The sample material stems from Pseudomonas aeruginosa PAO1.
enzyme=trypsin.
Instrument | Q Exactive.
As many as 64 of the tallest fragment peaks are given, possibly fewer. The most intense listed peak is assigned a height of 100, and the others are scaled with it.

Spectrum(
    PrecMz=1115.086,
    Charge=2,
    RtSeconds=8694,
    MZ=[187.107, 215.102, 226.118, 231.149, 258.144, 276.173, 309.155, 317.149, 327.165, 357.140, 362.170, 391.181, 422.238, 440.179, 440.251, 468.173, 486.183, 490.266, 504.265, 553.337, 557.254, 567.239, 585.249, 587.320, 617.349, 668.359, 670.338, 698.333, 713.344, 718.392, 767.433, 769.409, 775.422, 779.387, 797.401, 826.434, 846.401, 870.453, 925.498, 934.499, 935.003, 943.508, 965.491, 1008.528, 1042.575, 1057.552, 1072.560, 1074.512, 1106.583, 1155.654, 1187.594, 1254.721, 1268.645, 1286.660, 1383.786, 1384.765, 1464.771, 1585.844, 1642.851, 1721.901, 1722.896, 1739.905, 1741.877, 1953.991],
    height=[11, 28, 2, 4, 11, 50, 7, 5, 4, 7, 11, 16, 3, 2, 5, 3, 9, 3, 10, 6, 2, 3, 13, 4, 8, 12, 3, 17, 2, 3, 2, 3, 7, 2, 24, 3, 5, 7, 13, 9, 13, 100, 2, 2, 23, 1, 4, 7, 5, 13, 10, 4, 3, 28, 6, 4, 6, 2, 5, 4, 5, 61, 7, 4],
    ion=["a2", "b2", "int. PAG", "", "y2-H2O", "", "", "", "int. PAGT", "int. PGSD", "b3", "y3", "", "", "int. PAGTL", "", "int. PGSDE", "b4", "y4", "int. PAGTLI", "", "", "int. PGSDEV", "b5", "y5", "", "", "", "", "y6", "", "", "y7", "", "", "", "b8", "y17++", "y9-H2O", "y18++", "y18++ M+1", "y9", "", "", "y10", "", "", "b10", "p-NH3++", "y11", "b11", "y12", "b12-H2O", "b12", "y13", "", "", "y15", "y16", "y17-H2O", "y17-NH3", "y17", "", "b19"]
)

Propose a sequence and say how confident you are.
- DVFKPGSDEVIVPAGTLIDEK, probability 99%

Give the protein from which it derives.
DNA-directed RNA polymerase subunit beta' (rpoC, Q9HWC9), residues 847 to 867.

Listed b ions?
b2, b3, b4, b5, b8, b10, b11, b12 and b19.

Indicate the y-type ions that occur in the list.
y3, y4, y5, y6, y7, y9, y10, y11, y12, y13, y15, y16, y17 and y18.

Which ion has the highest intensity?
m/z 943.508 is labelled y9, which refers to the last 9 residues (PAGTLIDEK), charge 1+.